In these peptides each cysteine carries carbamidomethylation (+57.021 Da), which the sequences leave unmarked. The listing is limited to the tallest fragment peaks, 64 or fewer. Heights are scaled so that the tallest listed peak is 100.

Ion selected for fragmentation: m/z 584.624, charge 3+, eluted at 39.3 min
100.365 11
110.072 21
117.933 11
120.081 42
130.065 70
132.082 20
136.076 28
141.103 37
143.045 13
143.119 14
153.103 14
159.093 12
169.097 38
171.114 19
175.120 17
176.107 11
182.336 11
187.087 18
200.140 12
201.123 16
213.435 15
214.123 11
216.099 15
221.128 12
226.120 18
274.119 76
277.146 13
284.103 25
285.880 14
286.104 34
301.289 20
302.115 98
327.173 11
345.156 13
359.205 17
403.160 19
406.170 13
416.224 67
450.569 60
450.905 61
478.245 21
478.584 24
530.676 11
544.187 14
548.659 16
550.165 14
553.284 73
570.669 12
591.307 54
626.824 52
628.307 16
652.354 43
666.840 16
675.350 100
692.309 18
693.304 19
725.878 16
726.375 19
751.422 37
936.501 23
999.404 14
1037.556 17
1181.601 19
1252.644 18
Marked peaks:
- 175.120: y(1)
- 359.205: y(3)
- 416.224: y(4)
- 553.284: y(5)
- 277.146: y(5)++
- 652.354: y(6)
- 751.422: y(7)
- 936.501: y(9)
- 1037.556: y(10)
- 1181.601: y(12)
- 591.307: y(12)++
- 1252.644: y(13)
- 626.824: y(13)++
- 675.350: y(14)++
- 450.569: y(14)+++
- 725.878: y(15)++
- 302.115: b(2)
- 403.160: b(3)
- 666.840: y(14)-NH3++
- 284.103: b(2)-H2O
- 274.119: a(2)
- 141.103: internal PA-CO
- 169.097: internal PA
- 216.099: internal AGS
- 226.120: internal PAG
- 110.072: imm. H
- 159.093: imm. W
- 450.905: y(14)+++ 13C
- 726.375: y(15)++ 13C
Match: DWTPAGSTGQVVHGSPR (prob. 99%)
Modifications: none; Elemental formula: C75H114N24O25; Calculated mass: 1750.8387 Da; Bonds covered: 12 of 16; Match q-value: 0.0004; Protein: Cartilage intermediate layer protein 1 (CILP, O75339); Neutral mass: 1750.850 Da; Residues whose order the peaks leave open: D1-W2, G6-S7, G9-Q10, S15-P16

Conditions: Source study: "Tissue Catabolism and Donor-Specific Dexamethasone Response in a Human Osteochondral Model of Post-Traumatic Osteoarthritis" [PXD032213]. Biological source: Homo sapiens. Recorded for this sample: material: articular cartilage; clinical group: normal (Collins grade 0-1); treatment: no treatment; time: 21 days culture; medium: low-glucose phenol red-free DMEM. Cleaved with trypsin. Note that the data were acquired on Q Exactive HF-X with HCD fragmentation.